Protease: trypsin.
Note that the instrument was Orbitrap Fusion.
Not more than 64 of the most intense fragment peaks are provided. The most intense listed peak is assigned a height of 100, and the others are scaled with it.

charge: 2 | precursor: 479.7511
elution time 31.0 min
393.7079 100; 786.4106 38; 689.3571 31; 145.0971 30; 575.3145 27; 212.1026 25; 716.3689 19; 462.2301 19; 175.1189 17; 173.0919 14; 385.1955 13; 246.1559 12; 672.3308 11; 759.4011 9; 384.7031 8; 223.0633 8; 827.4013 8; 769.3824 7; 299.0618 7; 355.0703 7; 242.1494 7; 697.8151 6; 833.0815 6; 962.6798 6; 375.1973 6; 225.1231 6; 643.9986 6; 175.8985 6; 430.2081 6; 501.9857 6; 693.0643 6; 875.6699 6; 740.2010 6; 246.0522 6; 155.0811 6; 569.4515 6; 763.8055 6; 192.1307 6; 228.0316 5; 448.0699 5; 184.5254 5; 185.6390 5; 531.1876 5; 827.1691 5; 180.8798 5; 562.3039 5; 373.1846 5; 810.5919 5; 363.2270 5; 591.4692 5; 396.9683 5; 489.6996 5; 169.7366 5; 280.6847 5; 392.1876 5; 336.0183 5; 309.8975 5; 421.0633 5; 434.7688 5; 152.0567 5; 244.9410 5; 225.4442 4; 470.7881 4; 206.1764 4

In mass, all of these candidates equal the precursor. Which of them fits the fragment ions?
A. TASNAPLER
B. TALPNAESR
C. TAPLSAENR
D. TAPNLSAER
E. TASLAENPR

Answer: D (TAPNLSAER).

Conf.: 0.99
Identified fragments: 145.0971 = a2; 155.0811 = b2-18; 173.0919 = b2; 175.1189 = y1; 212.1026 = int PN; 242.1494 = a3; 375.1973 = y3; 384.7031 = y7-18^2; 385.1955 = y7-17^2; 393.7079 = y7^2; 462.2301 = y4; 575.3145 = y5; 672.3308 = y6-17; 689.3571 = y6; 769.3824 = y7-17; 786.4106 = y7